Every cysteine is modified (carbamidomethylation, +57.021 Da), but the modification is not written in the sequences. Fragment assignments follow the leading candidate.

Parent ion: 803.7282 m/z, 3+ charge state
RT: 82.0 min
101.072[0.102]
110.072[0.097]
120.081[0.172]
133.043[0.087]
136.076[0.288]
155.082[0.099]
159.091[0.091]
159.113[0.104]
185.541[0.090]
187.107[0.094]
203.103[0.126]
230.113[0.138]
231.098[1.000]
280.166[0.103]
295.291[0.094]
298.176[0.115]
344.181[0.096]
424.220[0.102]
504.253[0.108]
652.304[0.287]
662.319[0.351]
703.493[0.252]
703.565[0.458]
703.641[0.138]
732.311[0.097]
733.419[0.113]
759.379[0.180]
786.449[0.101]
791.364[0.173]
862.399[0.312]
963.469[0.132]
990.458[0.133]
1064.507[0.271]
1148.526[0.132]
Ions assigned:
y4 504.253
y6 +SA 662.319
y7 +E 791.364
y8 +A 862.399
y9 +Q 990.458
y11 +GT 1148.526
b2 +TE 231.098
b3 +L 344.181
a2 203.103
int. TQ 230.113
int. PLS-18 280.166
int. PLS 298.176
Q immonium 101.072
C(cam) immonium 133.043
Y immonium 136.076
Best hit: TELPLSLYLCAGTQAESAQSNR [90%]
PTMs: only the fixed ones
Monoisotopic mass: 2408.1642 Da
Precursor mass error: -0.6 ppm
Bond coverage: 8 of 21
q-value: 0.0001
From protein: Glutamate-rich WD repeat-containing protein 1 (Grwd1, Q810D6)
Protein positions: 81-102
Protein's organism: Mus musculus
Neutral mass: 2408.163 Da
Order taken from the database: T1-E2, P4-A11, G12-T13, S17-A18, Q19-R22

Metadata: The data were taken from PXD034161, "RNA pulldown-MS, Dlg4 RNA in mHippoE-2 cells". Species: Mus musculus. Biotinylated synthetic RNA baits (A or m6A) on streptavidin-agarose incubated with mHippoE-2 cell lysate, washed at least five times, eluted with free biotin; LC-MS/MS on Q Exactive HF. Recorded for this sample: strain: mHippoE-2; material: hippocampal cell line lysate; extract: RNA pulldown, streptavidin-agarose, biotin elution. Digested with trypsin. The mass spectrometer was Q Exactive HF.